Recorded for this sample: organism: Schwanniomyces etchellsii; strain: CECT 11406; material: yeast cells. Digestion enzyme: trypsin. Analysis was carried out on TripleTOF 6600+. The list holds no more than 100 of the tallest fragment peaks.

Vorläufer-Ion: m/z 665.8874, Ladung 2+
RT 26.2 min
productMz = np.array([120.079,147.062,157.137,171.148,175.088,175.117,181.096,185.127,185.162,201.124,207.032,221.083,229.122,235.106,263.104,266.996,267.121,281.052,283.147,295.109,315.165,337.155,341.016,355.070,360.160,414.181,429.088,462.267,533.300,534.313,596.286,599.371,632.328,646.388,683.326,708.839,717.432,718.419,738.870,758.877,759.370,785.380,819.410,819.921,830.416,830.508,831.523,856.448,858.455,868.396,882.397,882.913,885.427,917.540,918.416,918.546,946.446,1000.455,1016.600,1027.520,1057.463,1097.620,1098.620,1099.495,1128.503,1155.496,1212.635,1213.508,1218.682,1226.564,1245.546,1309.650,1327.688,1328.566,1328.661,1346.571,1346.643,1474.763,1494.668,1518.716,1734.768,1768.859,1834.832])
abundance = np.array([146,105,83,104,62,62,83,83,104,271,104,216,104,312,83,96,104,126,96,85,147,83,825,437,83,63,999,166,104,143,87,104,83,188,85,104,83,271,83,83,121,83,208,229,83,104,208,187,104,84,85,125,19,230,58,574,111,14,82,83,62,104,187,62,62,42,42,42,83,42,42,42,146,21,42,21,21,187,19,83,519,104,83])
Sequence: LSNVSLALALSSR (high)
PTMs: none | Monoisotopic mass: 1329.7616 Da | Mass error: -1.0 ppm | Share of listed intensity explained: 12% | Bond coverage: 9 of 12 | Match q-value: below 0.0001 | Precursor neutral mass: 1329.760 Da
Explained peaks: 175.117 [y1]; 462.267 [y4]; 533.300 [y5]; 646.388 [y6]; 717.432 [y7]; 830.508 [y8]; 917.540 [y9]; 1016.600 [y10]; 201.124 [b2]; 315.165 [b3]